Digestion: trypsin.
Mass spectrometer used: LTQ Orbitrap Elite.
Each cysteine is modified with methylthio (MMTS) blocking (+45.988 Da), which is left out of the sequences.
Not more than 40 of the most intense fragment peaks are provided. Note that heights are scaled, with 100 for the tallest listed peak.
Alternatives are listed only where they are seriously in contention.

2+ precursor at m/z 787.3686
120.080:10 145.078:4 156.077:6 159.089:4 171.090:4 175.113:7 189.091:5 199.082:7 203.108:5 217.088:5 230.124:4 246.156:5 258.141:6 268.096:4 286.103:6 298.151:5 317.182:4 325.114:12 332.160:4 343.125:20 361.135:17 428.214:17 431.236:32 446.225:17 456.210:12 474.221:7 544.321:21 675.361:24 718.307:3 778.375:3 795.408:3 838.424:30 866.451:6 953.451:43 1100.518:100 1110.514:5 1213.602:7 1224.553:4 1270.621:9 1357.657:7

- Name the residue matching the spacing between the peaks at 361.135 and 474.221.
  The residue matching the gap of 113.086 is leucine or isoleucine (L/I), residue mass 113.084.

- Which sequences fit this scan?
  1) ESSGIFDYMIGQAR - very strong

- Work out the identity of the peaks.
  y2 +AR 246.156
y4 +GQ 431.236
y5 +I 544.321
y6 +M 675.361
y7 +Y 838.424
y8 +D 953.451
y9 +F 1100.518
y10 +I 1213.602
y11 +G 1270.621
y12 +S 1357.657
b4 361.135
b5 +I 474.221
b3-H2O 286.103
b4-H2O 343.125
b5-H2O 456.210
b7-H2O 718.307
a5 446.225
imm F 120.080